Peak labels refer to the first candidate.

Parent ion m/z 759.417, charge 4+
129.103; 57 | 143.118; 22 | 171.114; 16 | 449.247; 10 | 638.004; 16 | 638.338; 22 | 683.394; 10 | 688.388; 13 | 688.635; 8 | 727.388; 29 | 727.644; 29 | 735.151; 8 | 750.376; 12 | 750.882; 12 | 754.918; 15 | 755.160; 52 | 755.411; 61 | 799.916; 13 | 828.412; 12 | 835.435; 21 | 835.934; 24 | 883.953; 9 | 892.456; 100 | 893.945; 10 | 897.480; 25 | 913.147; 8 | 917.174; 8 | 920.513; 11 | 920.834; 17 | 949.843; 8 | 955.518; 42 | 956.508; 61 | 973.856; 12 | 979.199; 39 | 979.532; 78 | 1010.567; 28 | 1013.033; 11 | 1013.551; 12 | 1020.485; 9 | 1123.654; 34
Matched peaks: y12 2+ = 750.38; y13 2+ = 799.92; y14 2+ = 835.44; y15 2+ = 892.46; y16 2+ = 956.51; y16 3+ = 638.00; y23 3+ = 917.17; y24 3+ = 955.52; y25 3+ = 979.20; b2 = 171.11; b8 = 897.48; b8 2+ = 449.25; b9 = 1010.57; b10 = 1123.65; b12 2+ = 683.39; b24 3+ = 920.51; y1-H2O = 129.10; y15-NH3 2+ = 883.95; a2 = 143.12; precursor-H2O 4+ = 754.92; precursor-NH3 4+ = 755.16; y16 3+ 13C = 638.34; y12 2+ 13C = 750.88; precursor-NH3 4+ 13C = 755.41; y14 2+ 13C = 835.93; y25 3+ 13C = 979.53
Assignment: VADNVRIEILKNAVAQVRPREEEEEK
Match confidence: 0.90
Other possibilities: none close
Chemical formula: C129H220N40O44
Calculated monoisotopic mass: 3033.6207 Da
Share of listed intensity explained: 81%
Cleavages seen: 11 of 25
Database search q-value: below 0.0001
From protein: Preprotein translocase subunit YajC (SAMN02745219_01929, A0A1M6H7J4)
Protein positions: 68-93
Observed mass: 3033.639 Da
Order not fixed by the main ion series: N4-E8, A15-E24, E25-K26

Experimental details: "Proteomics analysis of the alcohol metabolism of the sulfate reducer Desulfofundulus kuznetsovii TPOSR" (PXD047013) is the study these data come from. The sample comes from Desulfofundulus sp. TPOSR. Sample details: strain: TPOSR (DSM 110707); genome: GCF_011393055.1; material: cells; treatment: lactate (20 mM) as electron donor; time: mid-exponential phase. Digestion enzyme: trypsin. Fragmentation was carried out by HCD, with Orbitrap Exploris 480 as the instrument.